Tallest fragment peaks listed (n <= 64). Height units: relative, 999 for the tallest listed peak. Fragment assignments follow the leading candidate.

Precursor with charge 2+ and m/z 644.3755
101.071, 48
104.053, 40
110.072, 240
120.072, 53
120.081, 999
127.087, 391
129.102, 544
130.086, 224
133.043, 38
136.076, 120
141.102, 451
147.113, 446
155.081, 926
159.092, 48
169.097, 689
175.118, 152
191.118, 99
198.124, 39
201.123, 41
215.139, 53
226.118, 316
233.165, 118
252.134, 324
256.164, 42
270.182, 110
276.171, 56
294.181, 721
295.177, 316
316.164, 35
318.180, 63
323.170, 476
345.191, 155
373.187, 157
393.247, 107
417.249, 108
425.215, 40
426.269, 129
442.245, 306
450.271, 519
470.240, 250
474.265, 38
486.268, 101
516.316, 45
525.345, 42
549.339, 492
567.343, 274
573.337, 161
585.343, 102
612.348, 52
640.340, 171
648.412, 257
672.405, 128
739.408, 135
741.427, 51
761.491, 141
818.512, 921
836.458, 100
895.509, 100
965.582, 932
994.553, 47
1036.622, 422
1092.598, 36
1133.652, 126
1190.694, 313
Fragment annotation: 120.081 -> immonium F; 127.087 -> a2; 129.102 -> y1-H2O; 130.086 -> y1-NH3; 141.102 -> internal PA-CO; 147.113 -> y1; 155.081 -> b2; 169.097 -> internal PA; 226.118 -> internal GPA; 252.134 -> b3; 256.164 -> internal VVG; 270.182 -> internal GLV; 276.171 -> y2-H2O; 294.181 -> y2; 295.177 -> a4; 316.164 -> internal PAF; 318.180 -> internal FGL; 323.170 -> b4; 373.187 -> internal GPAF; 393.247 -> y3; 417.249 -> internal FGLV; 442.245 -> a5; 450.271 -> y4; 470.240 -> b5; 486.268 -> internal PAFGL; 549.339 -> y5; 567.343 -> y11(2+); 585.343 -> internal PAFGLV; 612.348 -> a7; 640.340 -> b7; 648.412 -> y6; 739.408 -> b8; 761.491 -> y7; 818.512 -> y8; 895.509 -> b10; 965.582 -> y9; 1036.622 -> y10; 1190.694 -> y12
Possible peptides:
  PGPAFGLVVGVFK (prob. 99%)
Mods: none
Chemical formula: C64H98N14O14
Calculated monoisotopic mass: 1286.7387 Da
Error: -1.7 ppm
Explained intensity: 86%
Backbone bonds with an ion: 12 of 12
Neutral mass: 1286.736 Da
Peptide ends: one end was not made by the enzyme
Order taken from the database: none

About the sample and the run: This sample is of Dreissena polymorpha origin. Digest: trypsin. Which instrument? Q Exactive HF.